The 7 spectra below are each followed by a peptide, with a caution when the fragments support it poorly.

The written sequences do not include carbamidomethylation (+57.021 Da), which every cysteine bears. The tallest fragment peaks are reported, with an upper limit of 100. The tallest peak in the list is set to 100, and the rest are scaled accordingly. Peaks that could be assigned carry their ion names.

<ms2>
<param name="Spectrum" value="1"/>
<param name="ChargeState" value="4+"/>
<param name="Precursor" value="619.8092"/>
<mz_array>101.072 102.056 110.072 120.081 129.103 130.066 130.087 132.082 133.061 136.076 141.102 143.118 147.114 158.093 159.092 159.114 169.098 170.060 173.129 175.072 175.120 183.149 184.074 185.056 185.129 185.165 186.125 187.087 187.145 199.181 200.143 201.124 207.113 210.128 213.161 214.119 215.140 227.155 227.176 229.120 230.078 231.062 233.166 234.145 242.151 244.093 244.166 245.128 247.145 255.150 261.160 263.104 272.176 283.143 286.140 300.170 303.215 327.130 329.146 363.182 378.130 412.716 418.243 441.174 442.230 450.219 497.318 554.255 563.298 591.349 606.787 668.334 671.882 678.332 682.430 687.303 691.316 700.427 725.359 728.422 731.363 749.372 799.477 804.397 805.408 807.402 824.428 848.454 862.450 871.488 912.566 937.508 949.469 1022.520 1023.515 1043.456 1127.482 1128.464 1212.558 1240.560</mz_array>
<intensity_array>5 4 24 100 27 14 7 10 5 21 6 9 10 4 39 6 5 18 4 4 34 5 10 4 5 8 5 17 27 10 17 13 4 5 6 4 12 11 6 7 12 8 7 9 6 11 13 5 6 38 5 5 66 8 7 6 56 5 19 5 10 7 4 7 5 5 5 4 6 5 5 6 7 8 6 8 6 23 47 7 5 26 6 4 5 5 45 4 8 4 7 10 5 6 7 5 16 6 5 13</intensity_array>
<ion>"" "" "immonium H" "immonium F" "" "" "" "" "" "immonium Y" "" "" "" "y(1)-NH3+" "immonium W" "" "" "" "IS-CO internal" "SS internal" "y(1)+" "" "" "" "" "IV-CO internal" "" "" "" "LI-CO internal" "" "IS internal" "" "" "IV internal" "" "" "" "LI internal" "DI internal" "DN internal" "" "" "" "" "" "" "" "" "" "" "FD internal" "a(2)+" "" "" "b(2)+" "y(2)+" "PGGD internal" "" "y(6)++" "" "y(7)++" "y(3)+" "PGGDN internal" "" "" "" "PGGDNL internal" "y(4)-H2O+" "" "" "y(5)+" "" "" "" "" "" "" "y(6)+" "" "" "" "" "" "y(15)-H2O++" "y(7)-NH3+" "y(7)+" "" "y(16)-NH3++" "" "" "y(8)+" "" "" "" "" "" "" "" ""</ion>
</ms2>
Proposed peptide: WISSFDIHPGGDNLIVGSYDKR
Estimated probability: 0.90
Bonds covered: 8 of 21 | Organism: Neurospora crassa | Order not shown by the fragments: W1-I2, S3-L14, S18-Y19

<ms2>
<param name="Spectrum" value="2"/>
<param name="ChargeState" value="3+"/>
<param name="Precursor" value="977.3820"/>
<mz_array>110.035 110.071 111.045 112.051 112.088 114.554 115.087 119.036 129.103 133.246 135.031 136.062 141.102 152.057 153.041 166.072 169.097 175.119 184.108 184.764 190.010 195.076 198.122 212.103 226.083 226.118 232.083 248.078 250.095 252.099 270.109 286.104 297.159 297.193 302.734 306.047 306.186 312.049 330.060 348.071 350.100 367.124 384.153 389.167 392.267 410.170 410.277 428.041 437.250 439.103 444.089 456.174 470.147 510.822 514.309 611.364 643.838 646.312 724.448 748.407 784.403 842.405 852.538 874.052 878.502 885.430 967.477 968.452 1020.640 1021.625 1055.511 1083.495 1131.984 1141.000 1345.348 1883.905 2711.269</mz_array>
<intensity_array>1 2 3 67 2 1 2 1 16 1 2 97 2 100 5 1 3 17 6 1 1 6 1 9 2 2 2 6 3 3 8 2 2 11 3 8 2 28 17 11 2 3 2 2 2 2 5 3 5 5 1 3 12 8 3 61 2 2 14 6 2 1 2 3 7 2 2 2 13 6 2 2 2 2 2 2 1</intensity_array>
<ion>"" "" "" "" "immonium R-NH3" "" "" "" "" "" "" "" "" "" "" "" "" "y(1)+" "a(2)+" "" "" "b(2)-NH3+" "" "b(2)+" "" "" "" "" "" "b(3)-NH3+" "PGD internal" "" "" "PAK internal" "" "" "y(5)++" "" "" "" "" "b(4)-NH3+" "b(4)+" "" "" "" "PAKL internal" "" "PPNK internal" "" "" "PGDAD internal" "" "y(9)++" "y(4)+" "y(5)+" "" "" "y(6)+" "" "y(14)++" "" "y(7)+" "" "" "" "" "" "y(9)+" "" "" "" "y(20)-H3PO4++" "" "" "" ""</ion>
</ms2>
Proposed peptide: NPGDADNDS(+79.97)DS(+79.97)DDEDSTPAKLPPNKR
Estimated probability: 0.55
Other candidates: NPGDADNDS(+79.97)DSDDEDST(+79.97)PAKLPPNKR - 0.10; NPGDADNDSDS(+79.97)DDEDST(+79.97)PAKLPPNKR - 0.10; NPGDADNDSDSDDEDS(+79.97)T(+79.97)PAKLPPNKR - 0.05; none of these - 0.20
The doubt is over which residue is modified.

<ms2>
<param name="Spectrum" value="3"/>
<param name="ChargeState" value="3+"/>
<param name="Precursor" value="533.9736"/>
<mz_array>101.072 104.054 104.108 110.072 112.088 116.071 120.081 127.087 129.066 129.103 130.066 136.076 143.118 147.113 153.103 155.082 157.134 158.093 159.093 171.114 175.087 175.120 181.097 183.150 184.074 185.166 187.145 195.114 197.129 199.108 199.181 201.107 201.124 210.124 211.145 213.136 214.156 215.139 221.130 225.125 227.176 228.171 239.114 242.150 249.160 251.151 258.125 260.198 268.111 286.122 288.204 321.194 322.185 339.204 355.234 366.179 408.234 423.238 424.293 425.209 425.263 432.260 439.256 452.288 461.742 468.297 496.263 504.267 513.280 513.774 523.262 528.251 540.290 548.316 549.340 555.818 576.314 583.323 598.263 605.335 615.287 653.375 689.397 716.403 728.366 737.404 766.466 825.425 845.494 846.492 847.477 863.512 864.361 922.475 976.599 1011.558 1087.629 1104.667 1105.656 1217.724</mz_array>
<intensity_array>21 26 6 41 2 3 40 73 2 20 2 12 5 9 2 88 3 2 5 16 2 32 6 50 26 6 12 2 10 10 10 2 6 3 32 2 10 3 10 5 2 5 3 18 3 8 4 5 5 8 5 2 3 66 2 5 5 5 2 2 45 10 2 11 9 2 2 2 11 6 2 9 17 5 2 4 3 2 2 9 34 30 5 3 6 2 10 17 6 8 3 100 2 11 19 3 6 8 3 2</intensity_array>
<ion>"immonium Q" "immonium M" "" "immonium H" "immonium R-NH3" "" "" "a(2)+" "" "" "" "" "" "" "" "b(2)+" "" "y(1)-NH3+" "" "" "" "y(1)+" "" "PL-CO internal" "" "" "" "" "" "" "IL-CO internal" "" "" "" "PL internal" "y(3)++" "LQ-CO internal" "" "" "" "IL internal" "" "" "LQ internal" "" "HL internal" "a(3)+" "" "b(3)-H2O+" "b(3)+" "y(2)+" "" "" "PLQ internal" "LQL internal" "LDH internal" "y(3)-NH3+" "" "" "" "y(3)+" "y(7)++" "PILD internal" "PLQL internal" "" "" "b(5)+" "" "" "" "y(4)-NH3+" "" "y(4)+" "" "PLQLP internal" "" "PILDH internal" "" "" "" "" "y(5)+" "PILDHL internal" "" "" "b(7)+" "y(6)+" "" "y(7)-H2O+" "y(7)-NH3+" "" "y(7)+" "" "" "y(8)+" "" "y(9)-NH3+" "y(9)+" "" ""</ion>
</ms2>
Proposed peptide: GPMPLQLPILDHLR
Estimated probability: 0.99
Bonds covered: 11 of 13 | Organism: Neurospora crassa | Order not shown by the fragments: G1-P2, P4-L5

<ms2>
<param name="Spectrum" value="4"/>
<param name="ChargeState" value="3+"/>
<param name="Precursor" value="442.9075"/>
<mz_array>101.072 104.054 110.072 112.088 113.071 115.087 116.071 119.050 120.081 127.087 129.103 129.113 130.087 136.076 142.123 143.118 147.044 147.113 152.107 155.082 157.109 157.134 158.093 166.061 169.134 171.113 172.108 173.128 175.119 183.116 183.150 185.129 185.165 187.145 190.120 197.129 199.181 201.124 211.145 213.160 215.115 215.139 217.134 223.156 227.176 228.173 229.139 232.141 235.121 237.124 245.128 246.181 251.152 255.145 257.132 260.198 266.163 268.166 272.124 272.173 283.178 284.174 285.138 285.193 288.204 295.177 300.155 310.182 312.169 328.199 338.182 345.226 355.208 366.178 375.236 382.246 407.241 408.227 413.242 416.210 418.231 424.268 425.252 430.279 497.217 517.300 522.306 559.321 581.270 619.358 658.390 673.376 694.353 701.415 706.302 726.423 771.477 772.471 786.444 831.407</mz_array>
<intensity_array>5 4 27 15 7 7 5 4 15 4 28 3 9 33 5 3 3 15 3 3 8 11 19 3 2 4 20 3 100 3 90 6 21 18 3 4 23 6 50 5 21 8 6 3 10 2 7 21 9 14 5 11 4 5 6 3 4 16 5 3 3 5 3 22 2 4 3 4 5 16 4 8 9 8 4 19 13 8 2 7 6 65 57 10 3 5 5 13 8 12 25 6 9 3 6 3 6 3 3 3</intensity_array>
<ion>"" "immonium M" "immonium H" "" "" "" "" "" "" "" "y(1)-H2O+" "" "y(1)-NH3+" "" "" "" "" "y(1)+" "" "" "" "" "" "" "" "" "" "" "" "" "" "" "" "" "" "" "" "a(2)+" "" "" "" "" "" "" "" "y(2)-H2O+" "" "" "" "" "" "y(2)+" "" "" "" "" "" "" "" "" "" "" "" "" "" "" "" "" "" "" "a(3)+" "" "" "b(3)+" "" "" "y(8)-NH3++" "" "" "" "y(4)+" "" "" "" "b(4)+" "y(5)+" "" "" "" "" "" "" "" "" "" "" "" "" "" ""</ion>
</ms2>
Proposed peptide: VEHMVTLVGDVK
Estimated probability: 0.90
Bonds covered: 6 of 11 | Organism: Neurospora crassa | Order not shown by the fragments: V1-H3, V5-L7, G9-D10

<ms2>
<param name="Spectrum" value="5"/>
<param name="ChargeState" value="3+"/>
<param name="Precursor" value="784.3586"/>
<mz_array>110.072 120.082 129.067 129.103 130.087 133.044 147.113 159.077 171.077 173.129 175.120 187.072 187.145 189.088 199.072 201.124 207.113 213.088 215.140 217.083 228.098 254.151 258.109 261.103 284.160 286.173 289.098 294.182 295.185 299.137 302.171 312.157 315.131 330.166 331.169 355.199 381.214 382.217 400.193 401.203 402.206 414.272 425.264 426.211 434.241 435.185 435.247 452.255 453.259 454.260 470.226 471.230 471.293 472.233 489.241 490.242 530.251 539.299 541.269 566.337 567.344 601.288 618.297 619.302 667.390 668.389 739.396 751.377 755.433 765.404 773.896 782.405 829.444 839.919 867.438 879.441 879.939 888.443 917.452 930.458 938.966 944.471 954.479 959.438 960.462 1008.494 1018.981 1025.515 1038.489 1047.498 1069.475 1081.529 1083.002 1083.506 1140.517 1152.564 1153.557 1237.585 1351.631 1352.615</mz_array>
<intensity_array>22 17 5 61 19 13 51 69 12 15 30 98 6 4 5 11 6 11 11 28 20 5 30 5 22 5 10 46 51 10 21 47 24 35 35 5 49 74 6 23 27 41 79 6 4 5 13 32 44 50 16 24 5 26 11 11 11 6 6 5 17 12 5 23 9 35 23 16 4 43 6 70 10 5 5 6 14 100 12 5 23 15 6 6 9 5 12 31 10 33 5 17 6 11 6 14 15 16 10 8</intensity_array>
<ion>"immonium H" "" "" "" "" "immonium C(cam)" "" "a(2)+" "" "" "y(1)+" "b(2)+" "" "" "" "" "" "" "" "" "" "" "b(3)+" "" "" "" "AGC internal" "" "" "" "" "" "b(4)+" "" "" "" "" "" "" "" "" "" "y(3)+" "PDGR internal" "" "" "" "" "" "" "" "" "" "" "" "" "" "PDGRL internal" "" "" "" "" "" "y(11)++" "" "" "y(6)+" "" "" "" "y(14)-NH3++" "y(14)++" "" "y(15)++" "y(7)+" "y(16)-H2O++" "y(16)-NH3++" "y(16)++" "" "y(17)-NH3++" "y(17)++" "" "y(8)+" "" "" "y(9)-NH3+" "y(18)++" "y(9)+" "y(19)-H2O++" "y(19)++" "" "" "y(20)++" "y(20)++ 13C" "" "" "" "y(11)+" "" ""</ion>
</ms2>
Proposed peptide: DAAGCTPDGRLPDASQAQDHLR
Estimated probability: 0.90
Bonds covered: 14 of 21 | Organism: Neurospora crassa | Order not shown by the fragments: D1-A2, G9-L11, P12-D13, A17-D19, H20-L21

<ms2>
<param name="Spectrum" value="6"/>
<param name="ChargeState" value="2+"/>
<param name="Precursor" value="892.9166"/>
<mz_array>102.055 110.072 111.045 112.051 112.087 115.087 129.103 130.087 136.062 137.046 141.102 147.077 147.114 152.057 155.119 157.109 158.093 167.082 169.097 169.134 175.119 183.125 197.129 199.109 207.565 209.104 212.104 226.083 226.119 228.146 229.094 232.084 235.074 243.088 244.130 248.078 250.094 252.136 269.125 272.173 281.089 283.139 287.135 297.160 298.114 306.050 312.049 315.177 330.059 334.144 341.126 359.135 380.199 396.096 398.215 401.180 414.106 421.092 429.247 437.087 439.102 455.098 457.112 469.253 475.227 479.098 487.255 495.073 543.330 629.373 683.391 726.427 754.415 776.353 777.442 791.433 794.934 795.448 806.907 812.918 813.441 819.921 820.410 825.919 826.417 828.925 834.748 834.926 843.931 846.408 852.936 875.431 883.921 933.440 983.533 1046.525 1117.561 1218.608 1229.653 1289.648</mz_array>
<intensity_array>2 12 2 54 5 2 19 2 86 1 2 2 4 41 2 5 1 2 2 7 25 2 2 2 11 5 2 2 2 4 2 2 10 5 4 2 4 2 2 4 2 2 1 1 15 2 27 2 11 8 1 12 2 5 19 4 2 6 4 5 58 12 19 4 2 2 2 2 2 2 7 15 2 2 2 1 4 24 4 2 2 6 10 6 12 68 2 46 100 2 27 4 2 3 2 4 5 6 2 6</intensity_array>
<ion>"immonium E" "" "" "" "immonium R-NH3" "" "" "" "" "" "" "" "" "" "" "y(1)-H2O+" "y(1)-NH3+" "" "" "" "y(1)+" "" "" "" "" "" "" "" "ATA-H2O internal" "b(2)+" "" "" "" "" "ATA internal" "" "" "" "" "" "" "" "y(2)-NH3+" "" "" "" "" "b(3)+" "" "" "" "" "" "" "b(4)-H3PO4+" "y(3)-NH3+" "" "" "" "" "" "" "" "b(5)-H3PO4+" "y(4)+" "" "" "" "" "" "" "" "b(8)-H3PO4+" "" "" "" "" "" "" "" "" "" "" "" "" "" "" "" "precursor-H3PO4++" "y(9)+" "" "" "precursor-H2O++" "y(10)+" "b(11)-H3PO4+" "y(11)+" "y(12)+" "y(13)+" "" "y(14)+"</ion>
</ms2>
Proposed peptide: RAST(+79.97)ATALSAAGTAGNER
Estimated probability: 0.80
Other candidates: RAS(+79.97)TATALSAAGTAGNER - 0.20
The doubt is over which residue is modified.
Organism: Neurospora crassa

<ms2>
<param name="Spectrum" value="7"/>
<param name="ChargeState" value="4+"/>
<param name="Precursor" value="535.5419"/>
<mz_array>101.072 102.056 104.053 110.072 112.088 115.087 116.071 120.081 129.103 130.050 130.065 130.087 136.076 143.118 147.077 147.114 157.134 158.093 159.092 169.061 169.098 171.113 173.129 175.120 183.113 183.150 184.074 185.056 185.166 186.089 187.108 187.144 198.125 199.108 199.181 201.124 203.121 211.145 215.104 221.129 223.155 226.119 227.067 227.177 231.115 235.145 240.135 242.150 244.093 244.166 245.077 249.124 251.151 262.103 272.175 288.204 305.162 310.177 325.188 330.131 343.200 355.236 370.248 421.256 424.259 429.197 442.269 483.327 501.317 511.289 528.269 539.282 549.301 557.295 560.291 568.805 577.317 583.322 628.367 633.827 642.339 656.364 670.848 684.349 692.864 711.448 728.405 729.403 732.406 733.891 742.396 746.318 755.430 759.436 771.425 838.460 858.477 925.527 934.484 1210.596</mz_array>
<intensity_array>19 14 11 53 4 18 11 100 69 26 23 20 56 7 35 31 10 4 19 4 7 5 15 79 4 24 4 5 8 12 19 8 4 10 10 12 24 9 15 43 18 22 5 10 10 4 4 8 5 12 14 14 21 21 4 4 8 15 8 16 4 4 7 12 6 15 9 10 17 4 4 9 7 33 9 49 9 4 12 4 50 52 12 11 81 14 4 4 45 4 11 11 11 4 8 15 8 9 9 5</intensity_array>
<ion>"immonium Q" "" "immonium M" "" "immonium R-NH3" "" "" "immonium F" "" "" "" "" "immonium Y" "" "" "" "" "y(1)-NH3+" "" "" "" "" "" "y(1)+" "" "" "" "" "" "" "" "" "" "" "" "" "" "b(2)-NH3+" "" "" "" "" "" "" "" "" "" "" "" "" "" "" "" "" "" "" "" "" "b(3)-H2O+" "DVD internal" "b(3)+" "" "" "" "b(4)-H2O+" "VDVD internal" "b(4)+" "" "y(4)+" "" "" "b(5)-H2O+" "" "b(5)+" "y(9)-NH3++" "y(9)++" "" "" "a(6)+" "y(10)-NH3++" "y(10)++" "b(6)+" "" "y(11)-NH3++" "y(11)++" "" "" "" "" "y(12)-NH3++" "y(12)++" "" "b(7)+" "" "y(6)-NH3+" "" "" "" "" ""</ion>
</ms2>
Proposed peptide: KVDVDVVTFGQYMRPTKR
Estimated probability: 0.99
Bonds covered: 9 of 17 | Organism: Neurospora crassa | Order not shown by the fragments: K1-D3, G10-R14, P15-K17

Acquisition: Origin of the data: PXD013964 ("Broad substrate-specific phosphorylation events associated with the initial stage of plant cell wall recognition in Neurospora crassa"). The specimen is from Neurospora crassa. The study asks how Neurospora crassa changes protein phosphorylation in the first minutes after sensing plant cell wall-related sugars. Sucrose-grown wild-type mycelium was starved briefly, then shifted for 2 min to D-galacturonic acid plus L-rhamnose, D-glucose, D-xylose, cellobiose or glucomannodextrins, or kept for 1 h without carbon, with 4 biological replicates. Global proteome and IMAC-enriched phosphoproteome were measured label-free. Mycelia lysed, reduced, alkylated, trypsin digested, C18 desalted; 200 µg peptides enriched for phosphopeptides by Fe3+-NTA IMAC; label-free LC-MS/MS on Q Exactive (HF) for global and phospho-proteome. Proteolysis was carried out with trypsin.